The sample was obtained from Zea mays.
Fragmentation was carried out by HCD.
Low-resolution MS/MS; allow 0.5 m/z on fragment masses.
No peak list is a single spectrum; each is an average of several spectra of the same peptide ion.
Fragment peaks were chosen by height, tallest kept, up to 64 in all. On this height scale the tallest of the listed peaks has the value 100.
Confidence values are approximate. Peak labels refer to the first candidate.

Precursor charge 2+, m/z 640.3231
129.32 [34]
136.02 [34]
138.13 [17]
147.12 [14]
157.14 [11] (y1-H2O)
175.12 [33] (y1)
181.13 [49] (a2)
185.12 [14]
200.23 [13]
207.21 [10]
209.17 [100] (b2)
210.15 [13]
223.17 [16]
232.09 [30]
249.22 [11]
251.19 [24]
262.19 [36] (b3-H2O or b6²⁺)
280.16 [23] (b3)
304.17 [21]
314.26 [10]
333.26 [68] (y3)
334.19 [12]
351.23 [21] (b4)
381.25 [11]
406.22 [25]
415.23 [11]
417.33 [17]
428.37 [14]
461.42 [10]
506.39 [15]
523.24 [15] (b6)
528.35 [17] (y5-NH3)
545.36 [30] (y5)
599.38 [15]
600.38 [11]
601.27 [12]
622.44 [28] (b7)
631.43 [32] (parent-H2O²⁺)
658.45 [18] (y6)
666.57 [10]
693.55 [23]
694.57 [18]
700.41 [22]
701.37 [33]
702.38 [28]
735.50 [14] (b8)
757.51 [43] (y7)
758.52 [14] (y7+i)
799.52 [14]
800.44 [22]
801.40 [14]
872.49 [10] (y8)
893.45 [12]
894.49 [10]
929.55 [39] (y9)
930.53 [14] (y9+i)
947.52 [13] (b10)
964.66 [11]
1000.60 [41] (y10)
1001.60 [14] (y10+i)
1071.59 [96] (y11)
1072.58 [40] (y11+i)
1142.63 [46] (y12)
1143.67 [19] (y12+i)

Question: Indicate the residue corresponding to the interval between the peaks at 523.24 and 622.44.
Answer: The gap equals 99.20 and corresponds to valine (V), which has a residue mass of 99.07.

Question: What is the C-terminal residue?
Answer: Arginine (R).

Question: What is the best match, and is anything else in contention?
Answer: HAAAGDVLPDGTR, very strong, 99%

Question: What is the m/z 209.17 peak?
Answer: The ion b2 accounts for m/z 209.17: the first 2 residues (HA), charge 1+.